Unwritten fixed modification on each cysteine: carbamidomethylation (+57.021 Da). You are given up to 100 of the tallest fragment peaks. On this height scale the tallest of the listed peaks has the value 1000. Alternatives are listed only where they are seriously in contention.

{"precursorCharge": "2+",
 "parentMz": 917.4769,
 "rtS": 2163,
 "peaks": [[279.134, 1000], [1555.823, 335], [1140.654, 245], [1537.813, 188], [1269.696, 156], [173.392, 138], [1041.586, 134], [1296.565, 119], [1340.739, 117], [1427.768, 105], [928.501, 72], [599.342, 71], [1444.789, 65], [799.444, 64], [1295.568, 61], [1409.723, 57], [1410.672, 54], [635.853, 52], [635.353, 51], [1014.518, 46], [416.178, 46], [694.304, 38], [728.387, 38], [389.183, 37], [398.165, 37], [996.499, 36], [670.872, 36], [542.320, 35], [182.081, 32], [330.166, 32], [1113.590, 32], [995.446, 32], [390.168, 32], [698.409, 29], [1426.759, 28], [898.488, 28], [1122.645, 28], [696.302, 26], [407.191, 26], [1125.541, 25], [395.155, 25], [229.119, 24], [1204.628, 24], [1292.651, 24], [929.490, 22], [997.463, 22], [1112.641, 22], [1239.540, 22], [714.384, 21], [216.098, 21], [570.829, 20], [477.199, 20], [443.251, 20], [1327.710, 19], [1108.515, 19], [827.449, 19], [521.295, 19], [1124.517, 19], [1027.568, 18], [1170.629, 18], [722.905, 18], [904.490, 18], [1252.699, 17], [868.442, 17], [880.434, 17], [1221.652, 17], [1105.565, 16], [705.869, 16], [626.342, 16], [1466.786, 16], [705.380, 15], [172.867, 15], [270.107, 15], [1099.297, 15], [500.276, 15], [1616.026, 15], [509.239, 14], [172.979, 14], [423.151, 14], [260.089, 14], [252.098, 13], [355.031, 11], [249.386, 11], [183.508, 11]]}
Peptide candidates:
#1 LDTIVKEELVEASQPY: 99%
Molecular formula: C82H132N18O29
Calculated mass: 1832.9408 Da
Precursor error: -0.8 ppm
Protein: DNA topoisomerase (ATP-hydrolyzing) (gyrA, A0A0D8FTI6)
Protein positions: 469-484
Observed mass: 1832.939 Da
Interpreted peaks:
y1 182.081
internal SQ 216.098
b2 229.119
y2 279.134
b3 330.166
y3-18 389.183
y3-17 390.168
y3 407.191
internal EASQ 416.178
b4 443.251
y4-17 477.199
internal KEEL 500.276
b9(2+) 521.295
b5 542.320
b10(2+) 570.829
b11-18(2+) 626.342
b11(2+) 635.353
b11(2+) 13C 635.853
b12(2+) 670.872
y6 694.304
b13-18(2+) 705.380
b13-17(2+) 705.869
b13(2+) 714.384
b8 928.501
b9 1041.586
b10-18 1122.645
b10 1140.654
b11 1269.696
y11 1292.651
b12 1340.739
b13 1427.768
b14-18 1537.813
b14 1555.823

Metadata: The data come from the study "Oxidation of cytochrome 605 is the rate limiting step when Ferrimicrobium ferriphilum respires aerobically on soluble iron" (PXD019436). Sample source (organism): Ferrimicrobium acidiphilum DSM 19497. Recorded for this sample: run type: fraction series; strain: DSM 19497; material: cells; fraction: basic reverse phase fraction 06. Protease: trypsin. Instrument: Orbitrap Fusion (fragmentation by HCD).